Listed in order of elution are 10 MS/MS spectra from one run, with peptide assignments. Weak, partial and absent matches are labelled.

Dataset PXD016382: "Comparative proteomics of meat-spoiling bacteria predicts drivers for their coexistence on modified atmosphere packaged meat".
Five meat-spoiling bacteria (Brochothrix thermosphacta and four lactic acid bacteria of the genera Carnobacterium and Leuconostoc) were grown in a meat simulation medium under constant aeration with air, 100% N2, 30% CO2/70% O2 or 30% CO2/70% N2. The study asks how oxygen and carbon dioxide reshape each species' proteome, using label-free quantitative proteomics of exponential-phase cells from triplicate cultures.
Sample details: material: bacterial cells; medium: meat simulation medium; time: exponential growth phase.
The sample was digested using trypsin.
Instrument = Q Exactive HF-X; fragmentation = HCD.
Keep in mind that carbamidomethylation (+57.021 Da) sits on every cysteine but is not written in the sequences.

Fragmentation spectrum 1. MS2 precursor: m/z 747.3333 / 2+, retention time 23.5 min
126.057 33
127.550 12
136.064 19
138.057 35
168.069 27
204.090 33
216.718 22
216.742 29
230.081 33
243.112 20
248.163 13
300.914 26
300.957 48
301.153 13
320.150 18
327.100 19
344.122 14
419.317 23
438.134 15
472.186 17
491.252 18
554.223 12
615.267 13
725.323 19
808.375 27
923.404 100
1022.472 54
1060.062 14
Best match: NN[Deamidated]NQVDSTENETK
Match confidence: 0.50
Also possible: N[Deamidated]NNQVDSTENETK [0.45]
Marked peaks for the first candidate: {"923.404": "y8", "1022.472": "y9", "230.081": "b2", "808.375": "y7", "243.112": "internal NQ", "327.100": "b3-NH3", "491.252": "y4", "472.186": "b4", "344.122": "b3", "248.163": "y2", "554.223": "b5-NH3"}

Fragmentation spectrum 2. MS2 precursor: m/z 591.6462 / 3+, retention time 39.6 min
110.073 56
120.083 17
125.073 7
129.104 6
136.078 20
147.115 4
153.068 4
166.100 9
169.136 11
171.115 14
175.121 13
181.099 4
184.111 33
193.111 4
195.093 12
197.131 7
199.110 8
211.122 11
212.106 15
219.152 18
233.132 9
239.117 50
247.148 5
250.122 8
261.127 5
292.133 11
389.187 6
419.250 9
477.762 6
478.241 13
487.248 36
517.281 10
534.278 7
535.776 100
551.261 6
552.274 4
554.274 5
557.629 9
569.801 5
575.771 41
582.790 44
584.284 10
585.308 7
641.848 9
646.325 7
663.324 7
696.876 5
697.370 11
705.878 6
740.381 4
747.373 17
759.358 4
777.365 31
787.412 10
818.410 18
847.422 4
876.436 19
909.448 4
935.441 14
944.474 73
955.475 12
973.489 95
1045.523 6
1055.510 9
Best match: TPYQLTIHATEGSPTR isolated at M+1
Match confidence: 0.99
Marked peaks: {"110.073": "immonium H", "136.078": "immonium Y", "818.410": "y8", "747.373": "y7", "171.115": "a2", "478.241": "y9(2+)", "175.121": "y1", "955.475": "y9", "697.370": "y13-NH3(2+)", "517.281": "y5", "787.412": "y14(2+)", "557.629": "y15(3+)", "641.848": "y12(2+)", "199.110": "b2", "585.308": "y11(2+)", "646.325": "y6", "705.878": "y13(2+)", "477.762": "b8(2+)", "389.187": "internal PYQ", "696.876": "y13-H2O(2+)", "181.099": "b2-H2O"}

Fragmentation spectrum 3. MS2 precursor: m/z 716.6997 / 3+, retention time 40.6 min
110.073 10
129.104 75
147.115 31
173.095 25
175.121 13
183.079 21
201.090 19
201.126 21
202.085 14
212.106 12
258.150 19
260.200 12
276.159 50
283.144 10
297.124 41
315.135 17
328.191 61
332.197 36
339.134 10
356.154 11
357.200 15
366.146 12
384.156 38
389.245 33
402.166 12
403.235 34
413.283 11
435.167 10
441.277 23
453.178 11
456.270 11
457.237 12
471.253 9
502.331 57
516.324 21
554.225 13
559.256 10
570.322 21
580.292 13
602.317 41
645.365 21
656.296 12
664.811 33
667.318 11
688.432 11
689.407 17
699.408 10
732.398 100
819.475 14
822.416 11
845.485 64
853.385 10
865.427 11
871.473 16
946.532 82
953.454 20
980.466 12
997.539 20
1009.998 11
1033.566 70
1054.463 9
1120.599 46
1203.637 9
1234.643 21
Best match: KLSIVYDPNHDAVDQYNR isolated at M+1
Match confidence: 0.90
Marked peaks: {"664.811": "y11(2+)", "953.454": "y16(2+)", "819.475": "b7", "175.121": "y1", "580.292": "y4", "980.466": "y8", "656.296": "y11-NH3(2+)", "1009.998": "y17(2+)", "865.427": "y7", "110.073": "immonium H", "853.385": "y14(2+)", "559.256": "y9(2+)"}

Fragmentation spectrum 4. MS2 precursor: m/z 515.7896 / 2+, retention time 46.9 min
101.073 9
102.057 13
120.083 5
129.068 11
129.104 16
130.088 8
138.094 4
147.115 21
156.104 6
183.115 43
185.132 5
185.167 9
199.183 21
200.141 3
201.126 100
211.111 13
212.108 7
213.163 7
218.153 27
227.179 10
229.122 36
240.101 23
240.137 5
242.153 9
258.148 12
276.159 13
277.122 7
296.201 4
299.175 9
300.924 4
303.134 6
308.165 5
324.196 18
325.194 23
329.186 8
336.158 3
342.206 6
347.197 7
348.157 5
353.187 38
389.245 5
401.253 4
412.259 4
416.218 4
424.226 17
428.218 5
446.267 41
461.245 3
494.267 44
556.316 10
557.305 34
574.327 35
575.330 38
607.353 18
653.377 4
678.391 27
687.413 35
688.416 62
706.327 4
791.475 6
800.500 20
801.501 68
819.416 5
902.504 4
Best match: [Glu->pyro-Glu]-EQIAIFEAK
Match confidence: 0.75
Also possible: anything else [0.25]
Marked peaks: {"201.126": "y2-NH3", "494.267": "y4", "353.187": "b3", "218.153": "y2", "678.391": "y6", "240.101": "b2", "325.194": "a3", "147.115": "y1", "607.353": "y5", "424.226": "b4", "129.104": "y1-H2O", "102.057": "immonium E", "101.073": "immonium Q", "329.186": "y3-H2O", "130.088": "y1-NH3", "212.108": "a2", "347.197": "y3", "791.475": "y7", "120.083": "immonium F", "348.157": "internal FEA", "902.504": "y8-NH3", "200.141": "y2-H2O", "336.158": "b3-NH3", "461.245": "internal AIFE"}

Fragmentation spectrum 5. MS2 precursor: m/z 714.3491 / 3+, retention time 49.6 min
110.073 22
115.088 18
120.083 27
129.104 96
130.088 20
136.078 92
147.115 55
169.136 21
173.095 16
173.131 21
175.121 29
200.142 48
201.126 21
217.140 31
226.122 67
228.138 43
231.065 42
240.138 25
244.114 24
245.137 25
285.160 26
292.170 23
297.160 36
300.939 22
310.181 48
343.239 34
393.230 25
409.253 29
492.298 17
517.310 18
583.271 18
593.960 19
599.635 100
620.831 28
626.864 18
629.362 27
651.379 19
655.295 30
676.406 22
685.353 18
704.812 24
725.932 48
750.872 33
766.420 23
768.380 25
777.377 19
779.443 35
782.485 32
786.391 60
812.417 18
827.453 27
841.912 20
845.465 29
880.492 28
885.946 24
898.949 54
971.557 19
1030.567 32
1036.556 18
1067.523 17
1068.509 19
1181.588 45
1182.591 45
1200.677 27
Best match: DDLPQAMEGFGNVHHVAFR isolated at M+1
Match confidence: 0.99
Marked peaks: {"599.635": "y16(3+)", "786.391": "y14(2+)", "898.949": "y16(2+)", "231.065": "b2", "297.160": "internal PQA", "750.872": "y13(2+)", "175.121": "y1", "620.831": "y11(2+)", "629.362": "y5", "120.083": "immonium F", "393.230": "y3", "766.420": "y6", "110.073": "immonium H", "841.912": "y15-NH3(2+)", "1036.556": "y9", "685.353": "y12(2+)", "492.298": "y4"}

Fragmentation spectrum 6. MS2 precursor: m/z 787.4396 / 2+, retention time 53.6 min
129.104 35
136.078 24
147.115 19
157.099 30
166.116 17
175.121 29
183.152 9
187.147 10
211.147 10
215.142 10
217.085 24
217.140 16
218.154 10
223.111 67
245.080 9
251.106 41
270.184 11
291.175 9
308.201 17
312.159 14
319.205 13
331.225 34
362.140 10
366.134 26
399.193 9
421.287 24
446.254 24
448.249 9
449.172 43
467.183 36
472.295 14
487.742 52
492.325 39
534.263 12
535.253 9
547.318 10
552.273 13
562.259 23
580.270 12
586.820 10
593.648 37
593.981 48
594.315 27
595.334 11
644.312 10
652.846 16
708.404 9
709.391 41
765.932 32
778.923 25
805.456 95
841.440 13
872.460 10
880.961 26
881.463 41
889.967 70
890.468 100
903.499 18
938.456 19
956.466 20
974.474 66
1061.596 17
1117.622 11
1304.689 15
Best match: [Carbamyl]-ILDQSADKIVETAK
Match confidence: 0.70
Also possible: anything else [0.30]
Marked peaks: {"709.391": "y13(2+)", "129.104": "a1", "157.099": "b1", "778.923": "prec-NH3(2+)", "147.115": "y1", "1061.596": "y10", "652.846": "y12(2+)", "1304.689": "y12", "319.205": "y3", "270.184": "b2", "595.334": "y11(2+)", "218.154": "y2", "586.820": "y11-NH3(2+)", "547.318": "y5", "448.249": "y4"}

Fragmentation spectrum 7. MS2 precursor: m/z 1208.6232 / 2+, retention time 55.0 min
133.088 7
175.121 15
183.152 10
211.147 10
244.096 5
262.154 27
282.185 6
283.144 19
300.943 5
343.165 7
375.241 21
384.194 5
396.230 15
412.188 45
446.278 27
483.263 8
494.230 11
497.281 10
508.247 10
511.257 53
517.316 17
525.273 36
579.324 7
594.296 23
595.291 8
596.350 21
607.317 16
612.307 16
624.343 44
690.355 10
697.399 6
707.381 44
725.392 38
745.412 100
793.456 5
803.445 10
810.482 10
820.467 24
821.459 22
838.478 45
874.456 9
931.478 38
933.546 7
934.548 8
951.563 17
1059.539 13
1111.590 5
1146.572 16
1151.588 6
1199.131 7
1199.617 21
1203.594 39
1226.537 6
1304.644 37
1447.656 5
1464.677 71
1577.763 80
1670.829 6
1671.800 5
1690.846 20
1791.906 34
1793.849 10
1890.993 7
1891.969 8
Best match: LPANEVTILCTGSQGEPMAALSR isolated at M+1
Match confidence: 0.99
Marked peaks: {"745.412": "y7", "1577.763": "y15", "1464.677": "y14", "511.257": "internal PANEV", "838.478": "b8", "412.188": "internal PANE", "707.381": "b7-H2O", "624.343": "b6", "1203.594": "y12", "725.392": "b7", "931.478": "y9", "1304.644": "y13", "525.273": "b5", "1791.906": "y17", "262.154": "y2", "446.278": "y4", "820.467": "b8-H2O", "375.241": "y3", "596.350": "a6", "1199.617": "prec-NH3(2+)", "1690.846": "y16", "283.144": "internal PAN", "517.316": "y5", "951.563": "b9", "1146.572": "y11", "607.317": "b6-NH3", "612.307": "internal PANEVT", "396.230": "b4", "175.121": "y1", "1059.539": "y10", "211.147": "b2", "810.482": "a8", "183.152": "a2", "497.281": "a5", "508.247": "b5-NH3", "874.456": "y8", "934.548": "b9-H2O M+1", "343.165": "internal NEV", "933.546": "b9-H2O", "1670.829": "b16", "697.399": "a7", "282.185": "b3", "244.096": "internal NE", "1111.590": "b10", "1447.656": "y14-NH3"}

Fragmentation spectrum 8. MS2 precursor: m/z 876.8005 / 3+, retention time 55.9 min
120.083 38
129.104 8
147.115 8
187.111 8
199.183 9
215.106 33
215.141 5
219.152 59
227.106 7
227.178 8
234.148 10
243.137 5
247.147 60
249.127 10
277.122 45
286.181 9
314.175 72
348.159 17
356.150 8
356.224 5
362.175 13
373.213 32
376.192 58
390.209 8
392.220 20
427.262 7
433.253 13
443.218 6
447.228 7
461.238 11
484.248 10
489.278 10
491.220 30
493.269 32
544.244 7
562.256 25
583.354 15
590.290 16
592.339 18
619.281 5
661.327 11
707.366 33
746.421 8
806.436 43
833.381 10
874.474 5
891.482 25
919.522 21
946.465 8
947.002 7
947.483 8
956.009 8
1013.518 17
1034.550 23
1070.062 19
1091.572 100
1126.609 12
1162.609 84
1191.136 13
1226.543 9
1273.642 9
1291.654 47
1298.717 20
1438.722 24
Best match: VFEILDEPEEKPDLVQYPLPEK isolated at M+1
Match confidence: 0.99
Marked peaks: {"247.147": "b2", "219.152": "a2", "376.192": "b3", "120.083": "immonium F", "373.213": "y3", "891.482": "y15(2+)", "1298.717": "y11", "1070.062": "y18(2+)", "1013.518": "y17(2+)", "583.354": "y5", "1191.136": "y20(2+)", "1126.609": "y19(2+)", "489.278": "b4", "484.248": "internal PEEK", "947.483": "y16-NH3(2+)", "356.150": "internal EPE", "129.104": "y1-H2O", "746.421": "y6", "147.115": "y1", "187.111": "y3(2+)", "390.209": "internal FEI", "956.009": "y16(2+)", "947.002": "y16-H2O(2+)", "874.474": "y7", "356.224": "internal EIL"}

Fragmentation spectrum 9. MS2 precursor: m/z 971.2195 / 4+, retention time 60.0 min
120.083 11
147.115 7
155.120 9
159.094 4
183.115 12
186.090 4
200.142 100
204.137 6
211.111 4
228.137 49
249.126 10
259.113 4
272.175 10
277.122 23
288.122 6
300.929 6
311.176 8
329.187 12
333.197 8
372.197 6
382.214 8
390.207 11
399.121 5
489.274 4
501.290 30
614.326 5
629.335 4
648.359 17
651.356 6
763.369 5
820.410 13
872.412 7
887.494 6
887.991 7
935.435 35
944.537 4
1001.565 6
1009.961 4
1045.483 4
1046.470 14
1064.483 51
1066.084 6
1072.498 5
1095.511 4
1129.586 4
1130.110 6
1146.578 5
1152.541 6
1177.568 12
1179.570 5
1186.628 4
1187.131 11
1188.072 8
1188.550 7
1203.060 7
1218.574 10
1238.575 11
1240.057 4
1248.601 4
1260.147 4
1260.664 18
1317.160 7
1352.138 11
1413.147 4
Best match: NLTADVAEQIAGENPDHHTEDLFNAIEN[Deamidated]GDFPAWK isolated at M+2
Match confidence: 0.90
Marked peaks: {"200.142": "a2", "1064.483": "y9", "228.137": "b2", "935.435": "y8", "501.290": "y4", "648.359": "y5", "1046.470": "y9-H2O", "820.410": "y7", "329.187": "b3", "1177.568": "y10", "120.083": "immonium F", "1352.138": "b25(2+)", "1218.574": "y21-H2O(2+)", "311.176": "b3-H2O", "382.214": "b4-H2O", "333.197": "y2", "147.115": "y1", "288.122": "internal TAD", "614.326": "b6", "159.094": "immonium W", "1248.601": "y11", "211.111": "b2-NH3", "186.090": "internal NA", "1413.147": "y25(2+)"}

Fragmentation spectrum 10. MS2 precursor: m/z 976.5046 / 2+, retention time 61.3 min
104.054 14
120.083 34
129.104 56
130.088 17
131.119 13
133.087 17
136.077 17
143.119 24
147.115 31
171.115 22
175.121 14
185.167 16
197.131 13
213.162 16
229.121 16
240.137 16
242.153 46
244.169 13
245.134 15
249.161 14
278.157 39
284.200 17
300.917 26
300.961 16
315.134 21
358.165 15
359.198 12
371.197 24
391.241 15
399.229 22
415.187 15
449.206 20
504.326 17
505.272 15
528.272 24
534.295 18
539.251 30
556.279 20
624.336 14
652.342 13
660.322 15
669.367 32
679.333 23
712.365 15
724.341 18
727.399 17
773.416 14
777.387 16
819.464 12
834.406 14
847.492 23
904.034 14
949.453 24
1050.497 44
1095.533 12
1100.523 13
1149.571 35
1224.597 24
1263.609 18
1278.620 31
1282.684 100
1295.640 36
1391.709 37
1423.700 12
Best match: GIIDEKAEDEFAELLMK isolated at M+1
Match confidence: 0.99
Marked peaks: {"129.104": "y1-H2O", "278.157": "y2", "1295.640": "y11", "120.083": "immonium F", "1278.620": "y11-NH3", "147.115": "y1", "1224.597": "y10", "528.272": "b5", "143.119": "a2", "171.115": "b2", "399.229": "b4", "724.341": "b13(2+)", "727.399": "b7", "130.088": "y1-NH3", "284.200": "b3", "504.326": "y4", "712.365": "y12(2+)", "358.165": "internal IDE", "391.241": "y3", "834.406": "y14(2+)", "104.054": "immonium M", "1100.523": "b10", "1095.533": "y9"}